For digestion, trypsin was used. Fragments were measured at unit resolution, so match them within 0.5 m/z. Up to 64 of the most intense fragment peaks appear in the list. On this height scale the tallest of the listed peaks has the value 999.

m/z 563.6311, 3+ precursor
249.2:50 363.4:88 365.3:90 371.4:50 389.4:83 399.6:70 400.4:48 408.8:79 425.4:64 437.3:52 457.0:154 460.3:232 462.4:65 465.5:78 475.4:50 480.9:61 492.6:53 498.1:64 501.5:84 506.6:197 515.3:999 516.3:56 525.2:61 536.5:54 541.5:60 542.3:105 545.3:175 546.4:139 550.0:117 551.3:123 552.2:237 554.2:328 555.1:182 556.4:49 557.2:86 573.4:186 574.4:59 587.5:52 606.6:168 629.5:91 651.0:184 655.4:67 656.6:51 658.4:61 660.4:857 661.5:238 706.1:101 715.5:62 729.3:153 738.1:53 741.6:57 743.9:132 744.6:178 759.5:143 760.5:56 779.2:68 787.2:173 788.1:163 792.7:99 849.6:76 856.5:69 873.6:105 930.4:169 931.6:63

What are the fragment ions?
y(3) at 389.4; y(4) at 460.3; y(5) at 573.4; y(6) at 660.4; y(7) at 759.5; y(8) at 873.6; y(8)(2+) at 437.3; y(9)(2+) at 480.9; y(14)(2+) at 738.1; b(6) at 658.4; b(8)(2+) at 408.8; b(9) at 930.4; b(10)(2+) at 515.3; b(13)(2+) at 651.0; b(14)(2+) at 715.5; y(5)-NH3 at 556.4; y(7)-H2O at 741.6; b(9)-H2O(2+) at 457.0; b(11)-H2O(2+) at 550.0; b(12)-H2O(2+) at 606.6; y(5) iso1 at 574.4; y(6) iso1 at 661.5; y(7) iso1 at 760.5; b(9) iso1 at 931.6

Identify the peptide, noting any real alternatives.
  ITNQSNASNVSIAEIK, probability 99%

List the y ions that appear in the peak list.
y3, y4, y5, y6, y7, y8, y9 and y14.

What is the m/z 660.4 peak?
At m/z 660.4 the ion is y(6), which denotes the last 6 residues (SIAEIK), charge 1+.

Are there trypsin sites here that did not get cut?
No missed sites.

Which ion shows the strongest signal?
The signal at m/z 515.3 corresponds to b(10)(2+), namely the first 10 residues (ITNQSNASNV), charge 2+.